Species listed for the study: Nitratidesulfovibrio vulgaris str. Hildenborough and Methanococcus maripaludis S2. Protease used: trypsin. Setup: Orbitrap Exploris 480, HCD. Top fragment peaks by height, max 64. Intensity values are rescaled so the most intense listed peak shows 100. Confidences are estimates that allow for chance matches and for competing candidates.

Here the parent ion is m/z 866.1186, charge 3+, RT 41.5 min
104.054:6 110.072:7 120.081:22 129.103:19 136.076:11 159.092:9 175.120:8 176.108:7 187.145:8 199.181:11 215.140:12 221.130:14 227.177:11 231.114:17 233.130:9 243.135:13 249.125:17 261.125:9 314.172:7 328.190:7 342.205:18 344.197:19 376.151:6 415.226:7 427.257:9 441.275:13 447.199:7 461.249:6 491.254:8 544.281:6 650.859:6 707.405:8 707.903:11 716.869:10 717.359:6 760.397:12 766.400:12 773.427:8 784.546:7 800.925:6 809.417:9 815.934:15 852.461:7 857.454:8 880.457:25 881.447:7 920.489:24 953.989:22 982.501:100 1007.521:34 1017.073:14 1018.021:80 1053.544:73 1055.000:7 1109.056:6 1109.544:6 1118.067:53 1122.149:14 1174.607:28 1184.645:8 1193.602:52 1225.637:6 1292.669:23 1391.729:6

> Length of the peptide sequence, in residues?
Residue count: 25.

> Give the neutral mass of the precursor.
2595.334 Da, found by subtracting 1.00728 from the m/z and multiplying the difference by 3.

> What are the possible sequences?
FTLEAAGFEVVTAATGRDGLESAQR 90%

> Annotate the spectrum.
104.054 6 none
110.072 7 none
120.081 22 imm. F
129.103 19 none
136.076 11 none
159.092 9 none
175.120 8 y1
176.108 7 none
187.145 8 internal TL-CO
199.181 11 none
215.140 12 internal TL
221.130 14 a2
227.177 11 none
231.114 17 b2-H2O
233.130 9 none
243.135 13 internal LE
249.125 17 b2
261.125 9 none
314.172 7 internal LEA
328.190 7 internal EVV
342.205 18 none
344.197 19 b3-H2O
376.151 6 none
415.226 7 none
427.257 9 none
441.275 13 none
447.199 7 none
461.249 6 y4
491.254 8 b4
544.281 6 b5-H2O
650.859 6 none
707.405 8 none
707.903 11 none
716.869 10 y14^2
717.359 6 none
760.397 12 y7
766.400 12 y15^2
773.427 8 none
784.546 7 none
800.925 6 none
809.417 9 none
815.934 15 y16^2
852.461 7 none
857.454 8 none
880.457 25 y17^2
881.447 7 none
920.489 24 none
953.989 22 y18^2
982.501 100 y19^2
1007.521 34 none
1017.073 14 none
1018.021 80 y20^2
1053.544 73 y21^2
1055.000 7 none
1109.056 6 y22-H2O^2
1109.544 6 y22-NH3^2
1118.067 53 y22^2
1122.149 14 none
1174.607 28 y23^2
1184.645 8 none
1193.602 52 none
1225.637 6 none
1292.669 23 none
1391.729 6 none
Probable second peptide in the scan: IDIVVWSPEIATYAR (2+), giving b3 342.205, b4 441.275, y8 920.489, y9 1007.521, y10 1193.602, y11 1292.669